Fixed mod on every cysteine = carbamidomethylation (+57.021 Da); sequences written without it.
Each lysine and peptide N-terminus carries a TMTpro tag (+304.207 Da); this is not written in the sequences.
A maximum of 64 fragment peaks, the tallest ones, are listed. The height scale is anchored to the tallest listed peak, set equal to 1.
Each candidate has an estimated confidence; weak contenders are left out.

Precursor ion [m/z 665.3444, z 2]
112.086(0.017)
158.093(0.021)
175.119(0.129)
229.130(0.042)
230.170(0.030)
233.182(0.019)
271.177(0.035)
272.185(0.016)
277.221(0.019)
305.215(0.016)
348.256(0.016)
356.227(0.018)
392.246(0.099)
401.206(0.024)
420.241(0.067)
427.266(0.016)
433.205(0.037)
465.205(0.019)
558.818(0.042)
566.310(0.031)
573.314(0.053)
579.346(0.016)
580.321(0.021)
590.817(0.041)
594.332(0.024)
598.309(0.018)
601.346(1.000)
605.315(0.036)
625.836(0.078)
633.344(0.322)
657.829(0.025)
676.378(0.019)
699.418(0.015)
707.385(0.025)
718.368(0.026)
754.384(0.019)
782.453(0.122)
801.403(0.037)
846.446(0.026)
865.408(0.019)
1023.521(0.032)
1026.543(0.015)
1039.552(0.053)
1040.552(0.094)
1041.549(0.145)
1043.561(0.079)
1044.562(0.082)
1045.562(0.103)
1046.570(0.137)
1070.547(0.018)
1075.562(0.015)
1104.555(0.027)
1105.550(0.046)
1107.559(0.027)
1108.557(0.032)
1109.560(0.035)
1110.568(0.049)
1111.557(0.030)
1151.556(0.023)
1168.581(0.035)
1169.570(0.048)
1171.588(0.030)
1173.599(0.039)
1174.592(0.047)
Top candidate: DM[+15.9949]SQM[+15.9949]ILR (confidence 0.90)
Chemical formula: C48[13C]7H97N13[15N]2O18S2; Monoisotopic mass: 1328.6753 Da; Error: -0.8 ppm; Bond coverage: 3 of 7; Source protein: Protein-arginine deiminase type-2 (PADI2, Q9Y2J8); Position in protein: 180-187; Order taken from the database: M2-S3, Q4-L7
Marked peaks: {"112.086": "imm R-NH3", "158.093": "y(1)-NH3+", "175.119": "y(1)+", "271.177": "y(2)-NH3+", "305.215": "cleaved tag", "392.246": "a(1)+", "420.241": "b(1)+", "633.344": "precursor-CH4SO++", "676.378": "y(5)+", "699.418": "y(6)-CH4SO+", "718.368": "b(4)-CH4SO+", "846.446": "y(7)-CH4SO+", "865.408": "b(5)-CH4SO+"}

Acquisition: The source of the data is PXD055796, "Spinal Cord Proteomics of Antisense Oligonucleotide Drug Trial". Derived from Homo sapiens. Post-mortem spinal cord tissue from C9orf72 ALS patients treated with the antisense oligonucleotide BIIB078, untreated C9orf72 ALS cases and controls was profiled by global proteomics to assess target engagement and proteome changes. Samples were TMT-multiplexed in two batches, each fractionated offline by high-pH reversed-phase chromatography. Conditions of this sample: run type: fraction series; material: spinal cord tissue; extract: high-pH reversed-phase peptide fraction; fraction: 56. The protease here was trypsin. Run on Orbitrap Astral, fragmented with HCD.